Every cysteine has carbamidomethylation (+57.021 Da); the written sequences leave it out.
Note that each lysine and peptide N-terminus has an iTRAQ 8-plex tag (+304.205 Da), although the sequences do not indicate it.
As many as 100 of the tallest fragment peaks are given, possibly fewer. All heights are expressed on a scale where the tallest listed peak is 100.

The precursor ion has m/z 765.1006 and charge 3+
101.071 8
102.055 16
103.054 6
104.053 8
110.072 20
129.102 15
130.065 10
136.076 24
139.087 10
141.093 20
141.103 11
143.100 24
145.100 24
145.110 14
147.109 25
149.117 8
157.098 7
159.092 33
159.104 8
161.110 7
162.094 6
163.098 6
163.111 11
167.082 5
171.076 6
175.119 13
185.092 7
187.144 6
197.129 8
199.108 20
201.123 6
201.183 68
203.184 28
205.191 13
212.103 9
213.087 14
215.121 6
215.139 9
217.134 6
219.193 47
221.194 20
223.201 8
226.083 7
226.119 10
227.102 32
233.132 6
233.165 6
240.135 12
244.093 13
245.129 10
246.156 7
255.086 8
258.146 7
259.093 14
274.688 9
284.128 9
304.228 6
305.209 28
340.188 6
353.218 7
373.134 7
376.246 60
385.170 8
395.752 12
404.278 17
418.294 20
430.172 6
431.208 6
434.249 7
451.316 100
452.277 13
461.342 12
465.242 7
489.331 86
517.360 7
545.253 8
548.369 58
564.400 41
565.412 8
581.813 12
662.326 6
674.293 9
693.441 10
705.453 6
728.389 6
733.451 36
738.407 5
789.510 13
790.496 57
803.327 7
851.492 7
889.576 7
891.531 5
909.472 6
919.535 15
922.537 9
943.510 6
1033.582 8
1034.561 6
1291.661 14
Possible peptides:
  ALPFWNEEIVPQ(deam)IK (very high)
Precursor mass error: -7.8 ppm; Intensity explained: 37%; Bonds covered: 11 of 13; Neutral mass: 2292.280 Da
What each peak is: 102.055: immonium E | 159.092: immonium W | 305.209: whole tag | 340.188: internal PQ(deam)I | 373.134: internal NEE | 376.246: b1 | 395.752: y4(2+) | 430.172: internal WNE | 431.208: internal PFW | 451.316: y1 | 461.342: a2 | 489.331: b2 | 564.400: y2 | 674.293: internal PFWNE | 693.441: y3 | 705.453: a4 | 733.451: b4 | 790.496: y4 | 889.576: y5 | 891.531: a5 | 919.535: b5 | 1033.582: b6 | 1291.661: b8

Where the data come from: The sample comes from Homo sapiens. Recorded for this sample: material: uterosacral ligament connective tissue. Proteins were cut into peptides with trypsin. Mass spectrometer used: Q Exactive.